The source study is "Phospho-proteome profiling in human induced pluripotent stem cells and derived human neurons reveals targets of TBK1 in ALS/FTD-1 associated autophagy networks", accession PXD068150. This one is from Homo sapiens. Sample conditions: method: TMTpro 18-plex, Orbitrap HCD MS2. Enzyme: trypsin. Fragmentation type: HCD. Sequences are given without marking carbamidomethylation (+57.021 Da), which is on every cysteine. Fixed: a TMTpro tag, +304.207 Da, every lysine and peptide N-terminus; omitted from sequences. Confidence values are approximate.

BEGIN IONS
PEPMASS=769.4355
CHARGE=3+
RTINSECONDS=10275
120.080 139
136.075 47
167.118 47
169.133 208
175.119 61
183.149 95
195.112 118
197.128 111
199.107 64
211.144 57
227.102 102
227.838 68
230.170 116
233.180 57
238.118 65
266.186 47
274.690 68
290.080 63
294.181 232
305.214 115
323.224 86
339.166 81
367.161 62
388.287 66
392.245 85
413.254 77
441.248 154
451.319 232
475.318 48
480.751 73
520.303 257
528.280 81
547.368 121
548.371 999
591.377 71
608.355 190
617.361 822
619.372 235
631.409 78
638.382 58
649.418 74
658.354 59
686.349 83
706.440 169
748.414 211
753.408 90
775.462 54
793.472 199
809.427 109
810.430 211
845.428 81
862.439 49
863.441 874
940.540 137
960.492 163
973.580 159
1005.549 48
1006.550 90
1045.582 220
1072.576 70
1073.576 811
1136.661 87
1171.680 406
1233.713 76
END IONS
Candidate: SQVEDPLPPVFSGTPK, probability 0.99
Chemical formula: C93[13C]14H170N20[15N]4O31
Calculated mass: 2305.2815 Da
Mass error: +1.4 ppm
Bond coverage: 14 of 15
Observed mass: 2305.285 Da
Residues the ladder does not order: P9-V10
Identified fragments: 120.08: immonium F, 167.12: int. PP-CO, 169.13: int. PV-CO, 183.15: int. PL-CO, 195.11: int. PP, 197.13: int. PV, 199.11: int. TP, 211.14: int. PL, 274.69: y2++, 294.18: int. PPV, 305.21: cleaved tag, 392.25: b1, 441.25: int. PPVF, 451.32: y1, 520.30: b2, 528.28: int. PPVFS, 548.37: y2, 591.38: a3, 608.36: y9-H2O++, 617.36: y9++, 619.37: b3, 631.41: y3-H2O, 649.42: y3, 706.44: y4, 748.41: b4, 775.46: y5-H2O, 793.47: y5, 845.43: b5-H2O, 863.44: b5, 940.54: y6, 960.49: b6, 1045.58: a7, 1073.58: b7, 1136.66: y8, 1233.71: y9